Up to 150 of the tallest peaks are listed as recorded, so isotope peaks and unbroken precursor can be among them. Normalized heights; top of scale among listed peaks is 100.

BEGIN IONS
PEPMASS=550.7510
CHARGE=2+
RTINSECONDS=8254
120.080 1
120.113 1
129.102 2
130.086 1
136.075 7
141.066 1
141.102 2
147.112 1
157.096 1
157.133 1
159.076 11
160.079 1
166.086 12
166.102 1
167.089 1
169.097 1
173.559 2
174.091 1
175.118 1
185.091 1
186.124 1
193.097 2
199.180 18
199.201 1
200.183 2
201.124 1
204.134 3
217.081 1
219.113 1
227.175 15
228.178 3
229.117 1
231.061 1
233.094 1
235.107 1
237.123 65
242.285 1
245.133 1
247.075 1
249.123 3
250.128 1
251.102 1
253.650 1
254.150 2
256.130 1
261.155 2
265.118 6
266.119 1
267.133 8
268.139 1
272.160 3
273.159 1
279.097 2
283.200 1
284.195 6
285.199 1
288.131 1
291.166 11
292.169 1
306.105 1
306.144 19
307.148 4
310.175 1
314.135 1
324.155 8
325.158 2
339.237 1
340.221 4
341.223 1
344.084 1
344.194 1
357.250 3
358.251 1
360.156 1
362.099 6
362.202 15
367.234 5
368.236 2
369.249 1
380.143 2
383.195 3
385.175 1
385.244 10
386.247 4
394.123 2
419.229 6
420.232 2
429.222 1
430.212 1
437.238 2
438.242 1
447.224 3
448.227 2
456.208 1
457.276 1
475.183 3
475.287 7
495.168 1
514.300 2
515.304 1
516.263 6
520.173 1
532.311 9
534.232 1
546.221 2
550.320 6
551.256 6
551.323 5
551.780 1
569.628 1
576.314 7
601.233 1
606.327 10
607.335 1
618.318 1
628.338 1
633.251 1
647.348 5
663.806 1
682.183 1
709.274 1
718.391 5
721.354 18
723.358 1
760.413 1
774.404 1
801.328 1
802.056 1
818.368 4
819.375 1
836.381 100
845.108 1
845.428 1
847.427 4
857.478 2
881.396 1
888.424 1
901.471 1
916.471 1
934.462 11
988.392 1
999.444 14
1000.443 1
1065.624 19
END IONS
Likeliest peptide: TYDDMIASGK
Assignment confidence: near certain
Modified residues: none | Chemical formula: C46H73N11O18S | Calculated mass: 1099.4856 Da | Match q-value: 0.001 | Observed mass: 1099.487 Da
Fragment matches: y8 at 836.381, a2 at 237.123, y7 at 721.354, y4 at 362.202, y9 at 999.444, internal-AS at 159.076, y3 at 291.166, y6 at 606.327, imm Y at 136.075, y5 at 475.287, internal-DDM at 362.099, b2 at 265.118, y8-H2O at 818.368, internal-IAS at 272.160, internal-DDMI at 475.183, y2 at 204.134, internal-IAS-H2O at 254.150, y1-H2O at 129.102, b3 at 380.143, internal-YD at 279.097, internal-YDD at 394.123, y4-H2O at 344.194, y1 at 147.112, internal-YD-CO at 251.102, b4 at 495.168, y8-H2O isotope at 819.375, y5-H2O at 457.276, internal-DM at 247.075, internal-DMI at 360.156, y1-NH3 at 130.086, y2-H2O at 186.124, internal-DD at 231.061, internal-MI at 245.133, internal-AS isotope at 160.079, internal-AS-H2O at 141.066, y9 isotope at 1000.443, y3 isotope at 292.169, b2 isotope at 266.119, y6 isotope at 607.335

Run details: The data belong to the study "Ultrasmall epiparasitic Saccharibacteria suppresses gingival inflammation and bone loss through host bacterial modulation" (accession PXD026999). Source organism: Schaalia odontolytica. Recorded for this sample: material: cell wall; medium: brain heart infusion (BHI) broth; time: 24 h growth; extract: mutanolysin-released cell wall proteins. The digestion used trypsin. Data acquired on Orbitrap Fusion.